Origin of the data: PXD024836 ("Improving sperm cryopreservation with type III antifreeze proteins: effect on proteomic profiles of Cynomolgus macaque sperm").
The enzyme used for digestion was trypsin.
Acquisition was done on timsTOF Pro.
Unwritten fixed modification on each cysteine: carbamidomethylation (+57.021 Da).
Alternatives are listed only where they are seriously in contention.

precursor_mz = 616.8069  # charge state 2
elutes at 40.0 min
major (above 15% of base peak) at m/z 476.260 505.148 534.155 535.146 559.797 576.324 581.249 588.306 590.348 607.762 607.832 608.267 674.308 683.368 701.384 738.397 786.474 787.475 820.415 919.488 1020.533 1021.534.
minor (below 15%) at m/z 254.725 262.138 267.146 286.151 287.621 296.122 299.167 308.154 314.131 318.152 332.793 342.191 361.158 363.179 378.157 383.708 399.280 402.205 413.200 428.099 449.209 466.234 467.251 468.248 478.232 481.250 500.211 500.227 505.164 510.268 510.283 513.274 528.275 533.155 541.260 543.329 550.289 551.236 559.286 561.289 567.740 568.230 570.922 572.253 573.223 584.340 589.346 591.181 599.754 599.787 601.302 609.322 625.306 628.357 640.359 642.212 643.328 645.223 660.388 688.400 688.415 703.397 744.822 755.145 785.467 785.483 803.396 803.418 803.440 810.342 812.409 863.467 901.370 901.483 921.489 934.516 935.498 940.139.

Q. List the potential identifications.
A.
#1 DPTVCALLTDK [99%]

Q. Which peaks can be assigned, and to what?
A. y(2)+ at 262.138, b(3)-H2O+ at 296.122, b(3)+ at 314.131, y(3)+ at 363.179, y(7)-NH3++ at 402.205, b(4)+ at 413.200, y(10)-H2O++ at 550.289, b(5)+ at 573.223, y(5)+ at 589.346, y(6)+ at 660.388, y(7)-NH3+ at 803.396, y(7)+ at 820.415, y(8)-H2O+ at 901.483, y(8)+ at 919.488, y(9)+ at 1020.533, y(9)+ isotope at 1021.534

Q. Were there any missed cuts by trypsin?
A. Count: 0.

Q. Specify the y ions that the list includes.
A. y2, y3, y5, y6, y7, y8 and y9.

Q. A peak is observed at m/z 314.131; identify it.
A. The ion b(3)+ accounts for m/z 314.131: the first 3 residues (DPT), charge 1+.